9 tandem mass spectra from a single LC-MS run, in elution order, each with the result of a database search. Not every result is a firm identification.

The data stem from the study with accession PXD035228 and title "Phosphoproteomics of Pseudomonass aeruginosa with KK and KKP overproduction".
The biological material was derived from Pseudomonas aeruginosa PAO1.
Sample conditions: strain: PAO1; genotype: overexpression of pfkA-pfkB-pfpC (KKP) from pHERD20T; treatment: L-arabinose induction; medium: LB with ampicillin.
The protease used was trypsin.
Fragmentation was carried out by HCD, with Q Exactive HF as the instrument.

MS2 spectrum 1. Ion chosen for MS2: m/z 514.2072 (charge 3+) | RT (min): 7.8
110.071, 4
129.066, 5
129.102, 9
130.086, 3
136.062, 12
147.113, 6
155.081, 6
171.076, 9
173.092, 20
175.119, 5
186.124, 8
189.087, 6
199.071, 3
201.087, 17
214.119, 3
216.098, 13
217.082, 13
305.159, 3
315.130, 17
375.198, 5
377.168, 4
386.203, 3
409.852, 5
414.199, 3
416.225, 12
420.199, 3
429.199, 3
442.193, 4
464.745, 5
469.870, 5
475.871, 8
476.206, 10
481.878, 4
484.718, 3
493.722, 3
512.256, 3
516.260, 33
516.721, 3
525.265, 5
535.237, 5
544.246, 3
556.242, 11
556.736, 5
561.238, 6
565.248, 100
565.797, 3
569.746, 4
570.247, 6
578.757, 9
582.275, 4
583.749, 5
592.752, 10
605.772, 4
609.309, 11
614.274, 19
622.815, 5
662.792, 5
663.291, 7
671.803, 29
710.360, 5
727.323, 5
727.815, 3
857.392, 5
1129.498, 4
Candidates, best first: {"TNAS(+79.97)TEM(+15.99)TPHGGNK": 0.75, "TNAST(+79.97)EM(+15.99)TPHGGNK": 0.20}
Species: Pseudomonas aeruginosa
Ion assignments, assuming the first: y12-H3PO4++ = 614.274, b2 = 216.098, y6 = 609.309, y1-H2O = 129.102, y11-H3PO4++ = 578.757, y1 = 147.113, y8 = 857.392, y4 = 375.198, y10-H2O++ = 535.237, y7 = 710.360, imm(H) = 110.071, y9++ = 493.722, y9-H2O++ = 484.718, y6++ = 305.159, b2-NH3 = 199.071, y5 = 512.256, y8-H2O++ = 420.199, y10++ = 544.246, y1-NH3 = 130.086, y8++ = 429.199

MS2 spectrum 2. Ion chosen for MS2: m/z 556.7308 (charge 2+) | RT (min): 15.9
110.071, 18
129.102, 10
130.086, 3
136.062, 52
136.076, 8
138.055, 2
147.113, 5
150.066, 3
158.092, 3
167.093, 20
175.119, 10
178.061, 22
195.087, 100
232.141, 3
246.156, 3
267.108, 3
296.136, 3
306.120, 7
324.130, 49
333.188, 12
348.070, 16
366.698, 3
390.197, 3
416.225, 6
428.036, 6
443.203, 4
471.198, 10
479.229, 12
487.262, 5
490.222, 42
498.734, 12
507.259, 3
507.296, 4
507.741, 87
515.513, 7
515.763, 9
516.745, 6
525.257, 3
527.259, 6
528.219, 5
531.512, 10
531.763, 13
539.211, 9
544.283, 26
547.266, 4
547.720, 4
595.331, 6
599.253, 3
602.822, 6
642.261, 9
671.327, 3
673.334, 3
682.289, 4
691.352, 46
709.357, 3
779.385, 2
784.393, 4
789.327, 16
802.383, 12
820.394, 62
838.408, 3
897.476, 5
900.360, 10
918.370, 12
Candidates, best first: {"GHEFGAT(+79.97)TGR": 0.98}
Monoisotopic mass: 1111.4448 Da | Mass error: +2.0 ppm | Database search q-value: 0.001 | Species: Pseudomonas aeruginosa
Ion assignments: b2 = 195.087, p-H3PO4++ = 507.741, y8-H3PO4 = 820.394, b3 = 324.130, y7-H3PO4 = 691.352, y6-H3PO4 = 544.283, a2 = 167.093, imm(H) = 110.071, y7 = 789.327, y8 = 918.370, y3 = 333.188, y9-H3PO4++ = 479.229, y8-H2O = 900.360, y1 = 175.119, b4 = 471.198, y6 = 642.261, b3-H2O = 306.120, y4-H3PO4 = 416.225, b5 = 528.219, y5-H3PO4 = 487.262, a4 = 443.203, b7-H3PO4 = 682.289, p-H2O++ = 547.720, a3 = 296.136, y2 = 232.141, b6 = 599.253, y1-NH3 = 158.092, HE internal = 267.108

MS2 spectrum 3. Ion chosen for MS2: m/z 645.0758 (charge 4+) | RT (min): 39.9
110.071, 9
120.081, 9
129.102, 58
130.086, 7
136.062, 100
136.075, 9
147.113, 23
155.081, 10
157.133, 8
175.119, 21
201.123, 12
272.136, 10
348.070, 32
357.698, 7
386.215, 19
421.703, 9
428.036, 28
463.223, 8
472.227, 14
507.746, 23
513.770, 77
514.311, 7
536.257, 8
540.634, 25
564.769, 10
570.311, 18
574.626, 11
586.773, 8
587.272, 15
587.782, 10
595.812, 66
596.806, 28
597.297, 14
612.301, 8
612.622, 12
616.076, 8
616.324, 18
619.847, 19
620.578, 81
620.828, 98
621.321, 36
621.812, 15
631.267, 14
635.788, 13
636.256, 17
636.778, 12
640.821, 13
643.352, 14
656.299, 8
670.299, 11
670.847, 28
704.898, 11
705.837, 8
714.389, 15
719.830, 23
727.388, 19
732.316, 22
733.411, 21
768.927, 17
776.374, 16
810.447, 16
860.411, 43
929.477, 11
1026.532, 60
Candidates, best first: {"RSEEETKT(+79.97)AGGIVLPGSAAEKPNR": 0.95}
Monoisotopic mass: 2576.2596 Da | Mass error: +5.6 ppm | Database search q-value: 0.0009 | Species: Pseudomonas aeruginosa
Ion assignments: p-H3PO4++++ isotope = 620.828, p-H3PO4++++ = 620.578, y10++ = 513.770, y10 = 1026.532, b7 = 860.411, b13-H3PO4++ = 670.847, b9-H3PO4++ = 507.746, b13++ = 719.830, b6 = 732.316, y15++ = 733.411, y1 = 175.119, b14-H3PO4++ = 727.388, y3 = 386.215, y12++ = 619.847, y11++ = 570.311, y16++ = 768.927, y17-H3PO4++ = 810.447, b14++ = 776.374, y6 = 714.389, b5 = 631.267, y5 = 643.352, b8-H3PO4++ = 472.227, p-NH3++++ = 640.821, y9 = 929.477, b12++ = 670.299, y14++ = 704.898, b11-H3PO4++ = 564.769, PG internal = 155.081, y2-NH3 = 272.136, b7-H2O++ = 421.703, b10-H3PO4++ = 536.257, y6++ = 357.698, y4 = 514.311

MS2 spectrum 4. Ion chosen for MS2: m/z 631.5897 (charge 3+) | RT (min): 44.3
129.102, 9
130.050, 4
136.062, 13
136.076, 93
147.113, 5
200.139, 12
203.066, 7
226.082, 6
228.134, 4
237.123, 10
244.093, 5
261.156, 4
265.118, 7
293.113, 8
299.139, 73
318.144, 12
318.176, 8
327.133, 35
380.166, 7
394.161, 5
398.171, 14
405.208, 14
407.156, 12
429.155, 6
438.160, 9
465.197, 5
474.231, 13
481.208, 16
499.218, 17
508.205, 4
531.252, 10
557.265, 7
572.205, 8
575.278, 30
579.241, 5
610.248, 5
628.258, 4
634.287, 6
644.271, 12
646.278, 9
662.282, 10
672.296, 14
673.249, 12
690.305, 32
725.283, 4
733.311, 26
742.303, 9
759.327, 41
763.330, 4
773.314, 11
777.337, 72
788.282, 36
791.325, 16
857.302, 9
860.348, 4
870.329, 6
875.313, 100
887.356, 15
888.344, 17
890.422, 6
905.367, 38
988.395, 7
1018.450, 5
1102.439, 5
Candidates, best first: {"YYATYENISDTS(+79.97)SGNK": 0.95}
Monoisotopic mass: 1891.7513 Da | Mass error: -2.1 ppm | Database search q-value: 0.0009 | Species: Pseudomonas aeruginosa
Ion assignments: y8 = 875.313, imm(Y) = 136.076, a2 = 299.139, y8-H3PO4 = 777.337, b7 = 905.367, y7 = 788.282, b2 = 327.133, y7-H3PO4 = 690.305, y6-H3PO4 = 575.278, b4 = 499.218, b7-NH3 = 888.344, b6 = 791.325, b4-H2O = 481.208, b7-H2O = 887.356, b3 = 398.171, y4 = 405.208, y5-H3PO4 = 474.231, y6 = 673.249, YEN internal = 407.156, b5-H2O = 644.271, NI-CO internal = 200.139, b6-H2O = 773.314, b5 = 662.282, TY-CO internal = 237.123, y1-H2O = 129.102, y8-H2O = 857.302, y8++ = 438.160, YE internal = 293.113, y3 = 318.176, y5 = 572.205, SD internal = 203.066, TY internal = 265.118, y9 = 988.395, a5 = 634.287, y9-H3PO4 = 890.422, y8-H2O++ = 429.155, EN-H2O internal = 226.082, EN internal = 244.093, b8 = 1018.450, TYE internal = 394.161, y10 = 1102.439, ATYE internal = 465.197, y1 = 147.113, NI internal = 228.134, a6 = 763.330, TYEN internal = 508.205, y2 = 261.156

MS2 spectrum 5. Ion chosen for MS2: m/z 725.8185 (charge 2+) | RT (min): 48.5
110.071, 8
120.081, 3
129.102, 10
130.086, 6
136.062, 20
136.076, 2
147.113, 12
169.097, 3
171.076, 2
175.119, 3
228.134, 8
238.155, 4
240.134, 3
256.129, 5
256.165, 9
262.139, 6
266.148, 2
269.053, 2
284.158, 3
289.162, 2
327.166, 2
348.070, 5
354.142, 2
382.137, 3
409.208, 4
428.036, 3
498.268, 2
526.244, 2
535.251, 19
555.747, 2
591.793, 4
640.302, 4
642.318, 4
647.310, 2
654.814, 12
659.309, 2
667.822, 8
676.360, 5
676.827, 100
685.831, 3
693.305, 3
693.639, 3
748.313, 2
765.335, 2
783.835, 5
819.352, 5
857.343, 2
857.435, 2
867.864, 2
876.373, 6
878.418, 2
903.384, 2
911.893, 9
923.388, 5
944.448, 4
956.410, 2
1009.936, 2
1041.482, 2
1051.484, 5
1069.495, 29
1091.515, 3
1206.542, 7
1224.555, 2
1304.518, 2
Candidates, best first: {"S(+79.97)TIPDRYEFDK": 0.90, "ST(+79.97)IPDRYEFDK": 0.05}
Monoisotopic mass: 1449.6177 Da | Mass error: +3.3 ppm | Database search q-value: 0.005 | Species: Pseudomonas aeruginosa
Ion assignments, assuming the first: p-H3PO4++ = 676.827, y8 = 1069.495, y8++ = 535.251, y1 = 147.113, y1-H2O = 129.102, b10-H3PO4 = 1206.542, y1-NH3 = 130.086, y2 = 262.139, y8-H2O = 1051.484, y10++ = 642.318, y3 = 409.208, b8-H3PO4 = 944.448, y9++ = 591.793, imm(F) = 120.081, b9-H3PO4 = 1091.515, b3-H3PO4 = 284.158, b3 = 382.137, imm(Y) = 136.076, b2-H3PO4 = 171.076, b10 = 1304.518, y8-H2O++ = 526.244, b2 = 269.053, a3 = 354.142

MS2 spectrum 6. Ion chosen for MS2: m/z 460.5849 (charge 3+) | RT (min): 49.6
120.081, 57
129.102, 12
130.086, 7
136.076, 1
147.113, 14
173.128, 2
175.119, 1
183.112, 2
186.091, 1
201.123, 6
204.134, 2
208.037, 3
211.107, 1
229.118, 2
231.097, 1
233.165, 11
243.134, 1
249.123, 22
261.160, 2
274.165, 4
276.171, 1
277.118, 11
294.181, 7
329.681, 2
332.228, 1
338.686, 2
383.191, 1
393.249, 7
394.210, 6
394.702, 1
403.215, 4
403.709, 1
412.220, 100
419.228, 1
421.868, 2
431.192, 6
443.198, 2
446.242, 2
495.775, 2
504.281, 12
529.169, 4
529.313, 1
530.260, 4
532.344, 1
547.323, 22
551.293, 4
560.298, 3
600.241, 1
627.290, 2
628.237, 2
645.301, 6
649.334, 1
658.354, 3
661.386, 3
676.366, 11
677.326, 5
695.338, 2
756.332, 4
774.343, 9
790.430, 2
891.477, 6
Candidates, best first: {"FIEVTEESLKGK": 0.99}
Monoisotopic mass: 1378.7344 Da | Mass error: -1.1 ppm | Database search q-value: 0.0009 | Species: Pseudomonas aeruginosa
Ion assignments: imm(F) = 120.081, y1 = 147.113, y1-H2O = 129.102, a2 = 233.165, y1-NH3 = 130.086, y8 = 891.477, y10-H2O++ = 551.293, y6 = 661.386, y10++ = 560.298, b2 = 261.160, y7 = 790.430, y9++ = 495.775, y8++ = 446.242, y2 = 204.134, y5 = 532.344, y3 = 332.228

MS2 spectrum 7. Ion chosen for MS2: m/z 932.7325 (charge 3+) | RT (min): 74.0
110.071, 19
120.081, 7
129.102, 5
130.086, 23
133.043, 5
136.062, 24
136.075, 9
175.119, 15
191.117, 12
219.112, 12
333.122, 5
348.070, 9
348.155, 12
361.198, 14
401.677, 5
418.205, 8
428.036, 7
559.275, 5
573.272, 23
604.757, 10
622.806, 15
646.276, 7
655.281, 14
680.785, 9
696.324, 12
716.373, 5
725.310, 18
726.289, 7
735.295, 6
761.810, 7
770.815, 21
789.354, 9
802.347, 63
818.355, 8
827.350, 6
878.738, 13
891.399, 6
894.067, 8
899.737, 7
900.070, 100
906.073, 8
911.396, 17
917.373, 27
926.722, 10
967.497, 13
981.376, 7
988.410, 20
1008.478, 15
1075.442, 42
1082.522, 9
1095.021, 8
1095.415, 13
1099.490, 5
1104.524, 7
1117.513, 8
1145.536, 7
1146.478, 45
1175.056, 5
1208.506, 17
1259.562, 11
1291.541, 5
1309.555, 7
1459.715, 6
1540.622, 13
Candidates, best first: {"RFPEEVSYHVM(+15.99)GEGFTWET(+79.97)QDR": 0.70, "RFPEEVSYHVM(+15.99)GEGFT(+79.97)WETQDR": 0.20}
Species: Pseudomonas aeruginosa
Ion assignments, assuming the first: p-H3PO4+++ = 900.070, b9++ = 573.272, imm(H) = 110.071, p-CH4SO+++ = 911.396, y1 = 175.119, b8 = 1008.478, b10++ = 622.806, b11++ = 696.324, p-H2O+++ = 926.722, b13++ = 789.354, imm(Y) = 136.075, y3 = 418.205, imm(F) = 120.081, b9 = 1145.536, b15++ = 891.399, b18++ = 1099.490

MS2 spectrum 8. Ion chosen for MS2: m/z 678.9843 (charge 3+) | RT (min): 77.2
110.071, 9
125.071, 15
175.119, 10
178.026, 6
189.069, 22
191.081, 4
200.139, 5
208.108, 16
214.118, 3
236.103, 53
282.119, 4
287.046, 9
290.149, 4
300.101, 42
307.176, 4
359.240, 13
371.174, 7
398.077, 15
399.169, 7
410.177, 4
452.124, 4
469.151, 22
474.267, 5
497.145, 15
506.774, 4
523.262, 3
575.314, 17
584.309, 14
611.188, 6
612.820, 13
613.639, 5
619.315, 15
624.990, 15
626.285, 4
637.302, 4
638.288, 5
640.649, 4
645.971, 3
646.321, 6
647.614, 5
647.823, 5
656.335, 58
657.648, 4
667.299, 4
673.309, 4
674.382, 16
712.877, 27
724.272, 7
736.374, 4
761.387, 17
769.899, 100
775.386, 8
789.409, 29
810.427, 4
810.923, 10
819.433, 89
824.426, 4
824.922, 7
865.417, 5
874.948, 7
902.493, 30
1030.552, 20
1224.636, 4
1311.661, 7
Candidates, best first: {"(+42.01)-M(+15.99)QVNIS(+79.97)GHQLDVTDALR": 0.99}
Monoisotopic mass: 2033.9242 Da | Mass error: +3.4 ppm | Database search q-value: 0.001 | Species: Pseudomonas aeruginosa
Ion assignments: b2-H2O = 300.101, y8 = 902.493, y7 = 789.409, y9 = 1030.552, y5 = 575.314, y6 = 674.382, y10++ = 584.309, y3 = 359.240, y11++ = 612.820, y1 = 175.119, imm(H) = 110.071, b3-H2O = 399.169, p-H3PO4+++ = 646.321, y4 = 474.267, p-NH3+++ = 673.309, y15-H3PO4++ = 810.427, y9-H2O++ = 506.774, p-CH4SO+++ = 657.648, y11 = 1224.636

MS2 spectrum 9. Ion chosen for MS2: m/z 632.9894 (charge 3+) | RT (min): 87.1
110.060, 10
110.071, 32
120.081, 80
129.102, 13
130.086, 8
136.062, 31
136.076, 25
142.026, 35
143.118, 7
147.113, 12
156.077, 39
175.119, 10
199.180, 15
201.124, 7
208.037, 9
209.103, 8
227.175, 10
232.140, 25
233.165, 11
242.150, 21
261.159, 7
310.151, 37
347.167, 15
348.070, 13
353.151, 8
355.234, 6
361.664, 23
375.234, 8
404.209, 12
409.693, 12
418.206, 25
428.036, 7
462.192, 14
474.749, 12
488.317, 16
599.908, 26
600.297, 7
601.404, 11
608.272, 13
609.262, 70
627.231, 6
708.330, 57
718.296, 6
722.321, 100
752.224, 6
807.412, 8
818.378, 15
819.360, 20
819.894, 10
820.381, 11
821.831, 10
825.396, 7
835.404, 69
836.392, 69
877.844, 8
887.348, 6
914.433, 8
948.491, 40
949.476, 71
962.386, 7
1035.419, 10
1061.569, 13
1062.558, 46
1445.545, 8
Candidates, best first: {"AHADVNNILLQVFDDGR": 0.99}
Monoisotopic mass: 1895.9490 Da | Mass error: -1.4 ppm | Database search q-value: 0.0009 | Species: Pseudomonas aeruginosa
Ion assignments: b7 = 722.321, imm(F) = 120.081, y8 = 949.476, y5 = 609.262, b8 = 835.404, y7 = 836.392, y6 = 708.330, y9 = 1062.558, b9 = 948.491, imm(H) = 110.071, b8++ = 418.206, y2 = 232.140, b7++ = 361.664, LQ internal = 242.150, y7-NH3 = 819.360, IL-CO internal = 199.180, y3 = 347.167, b8-NH3 = 818.378, y4 = 462.192, b6 = 608.272, b10 = 1061.569, b8-NH3++ = 409.693, b9++ = 474.749, y1 = 175.119, IL internal = 227.175, b7-NH3++ = 353.151, a8 = 807.412, b2 = 209.103, LLQ internal = 355.234